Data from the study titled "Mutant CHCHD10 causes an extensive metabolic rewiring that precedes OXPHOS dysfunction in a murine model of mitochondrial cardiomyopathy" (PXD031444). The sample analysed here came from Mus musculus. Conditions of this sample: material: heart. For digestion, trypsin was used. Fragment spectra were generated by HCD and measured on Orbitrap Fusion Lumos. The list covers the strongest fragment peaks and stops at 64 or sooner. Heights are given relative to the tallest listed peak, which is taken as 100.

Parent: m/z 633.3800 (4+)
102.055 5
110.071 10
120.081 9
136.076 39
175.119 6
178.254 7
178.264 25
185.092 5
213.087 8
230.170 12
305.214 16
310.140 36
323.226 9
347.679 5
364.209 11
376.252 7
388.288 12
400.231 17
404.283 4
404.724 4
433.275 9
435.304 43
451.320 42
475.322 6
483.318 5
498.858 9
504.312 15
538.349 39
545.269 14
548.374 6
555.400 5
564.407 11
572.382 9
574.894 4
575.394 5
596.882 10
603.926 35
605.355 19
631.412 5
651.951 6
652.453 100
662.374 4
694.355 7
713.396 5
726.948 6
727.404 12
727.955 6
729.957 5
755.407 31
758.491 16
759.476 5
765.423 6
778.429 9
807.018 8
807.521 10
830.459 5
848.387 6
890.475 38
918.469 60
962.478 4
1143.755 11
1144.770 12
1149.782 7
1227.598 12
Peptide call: TTARDPIYPPDPPIK(+304.21)LK(+304.21)
How sure: 99%
Elemental formula: C105[13C]14H194N24[15N]4O31; Theoretical neutral mass: 2529.4816 Da; Share of listed intensity explained: 62%; From protein: Titin (Ttn, A2ASS6); Residues: 17792-17808; Species: Mus musculus
Assigned peaks: [(136.076, "immonium Y"), (185.092, "b2-H2O"), (213.087, "DP internal"), (305.214, "cleaved tag"), (310.140, "PPD internal"), (435.304, "y6+++"), (451.320, "y1"), (498.858, "y3++"), (538.349, "y9+++"), (545.269, "b5"), (555.400, "y4++"), (564.407, "y2"), (603.926, "y5++"), (652.453, "y6++"), (755.407, "b7"), (758.491, "y8++"), (807.018, "y9++"), (807.521, "y9++ 13C"), (890.475, "a8"), (918.469, "b8"), (1227.598, "b11")]